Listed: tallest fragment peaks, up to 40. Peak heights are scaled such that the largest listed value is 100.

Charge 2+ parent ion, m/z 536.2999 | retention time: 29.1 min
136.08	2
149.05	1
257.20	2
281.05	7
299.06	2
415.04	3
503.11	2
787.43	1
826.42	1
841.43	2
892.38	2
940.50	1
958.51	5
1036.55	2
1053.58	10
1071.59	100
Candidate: QRAEAERVL (probable, 90%)
Cleavages seen: 3 of 8
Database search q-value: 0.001
Source protein: Plectin (PLEC, Q15149)
Position in protein: 1964-1972
Protein's organism: Homo sapiens
Order taken from the database: Q1-R2, A3-R7
Annotated peaks: [(787.43, "y7"), (841.43, "b7"), (940.50, "b8"), (1071.59, "precursor")]

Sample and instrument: Species: Homo sapiens. Recorded for this sample: material: primary tumor tissue (colon); clinical group: colorectal adenocarcinoma; extract: HLA class I peptides (W6/32 immunoprecipitation). Note that the peptides were measured with no protease digestion. The mass spectrometer used for acquisition was Orbitrap Ascend.